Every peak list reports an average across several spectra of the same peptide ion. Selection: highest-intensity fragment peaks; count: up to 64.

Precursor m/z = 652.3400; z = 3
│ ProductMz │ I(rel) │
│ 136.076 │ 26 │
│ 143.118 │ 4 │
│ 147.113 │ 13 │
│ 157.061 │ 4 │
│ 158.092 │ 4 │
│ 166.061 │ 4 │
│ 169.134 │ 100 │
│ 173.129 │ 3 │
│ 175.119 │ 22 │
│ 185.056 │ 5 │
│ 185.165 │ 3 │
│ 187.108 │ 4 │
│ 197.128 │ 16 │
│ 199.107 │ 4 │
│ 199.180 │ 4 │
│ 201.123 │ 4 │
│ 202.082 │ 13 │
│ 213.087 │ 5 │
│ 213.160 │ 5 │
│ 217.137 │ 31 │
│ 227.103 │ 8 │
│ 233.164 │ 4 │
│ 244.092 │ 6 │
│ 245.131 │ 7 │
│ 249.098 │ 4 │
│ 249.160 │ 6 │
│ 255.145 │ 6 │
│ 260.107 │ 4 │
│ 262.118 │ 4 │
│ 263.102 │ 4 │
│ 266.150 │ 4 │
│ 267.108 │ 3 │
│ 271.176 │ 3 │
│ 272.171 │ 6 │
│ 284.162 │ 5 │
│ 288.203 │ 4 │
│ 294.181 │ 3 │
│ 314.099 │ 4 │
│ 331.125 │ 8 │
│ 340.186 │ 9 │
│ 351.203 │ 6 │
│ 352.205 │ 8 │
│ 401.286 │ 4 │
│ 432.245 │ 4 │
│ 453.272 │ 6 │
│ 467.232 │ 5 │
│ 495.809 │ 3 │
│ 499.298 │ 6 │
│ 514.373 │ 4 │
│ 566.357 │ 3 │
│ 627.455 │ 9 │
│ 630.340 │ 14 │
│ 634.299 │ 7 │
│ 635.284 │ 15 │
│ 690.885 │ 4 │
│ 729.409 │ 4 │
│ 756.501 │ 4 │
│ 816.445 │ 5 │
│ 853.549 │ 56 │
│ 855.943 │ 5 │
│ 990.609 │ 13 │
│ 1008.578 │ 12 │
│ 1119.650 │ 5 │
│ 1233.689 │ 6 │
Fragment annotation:
y7 853.55
a2 217.14
y1 175.12
y8 990.61
int(PEL) 340.19
y5 627.46
int(SNE) 331.13
b2 245.13
int(PELL) 453.27
y10 1233.69
y14++ 855.94
y9 1119.65
y3 401.29
y1-NH3 158.09
y2 288.20
y6 756.50
y11++ 690.89
y4 514.37
int(PELLL) 566.36
y8++ 495.81
y2-NH3 271.18
Sequences that fit:
- LMSNEFNEHPELLLIR | 99%
Share of listed intensity explained: 36%; Backbone bonds with an ion: 12 of 15; Residues the ladder does not order: L1-M2, S3-E5

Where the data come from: organism=Escherichia coli. MS/MS fragmentation: HCD.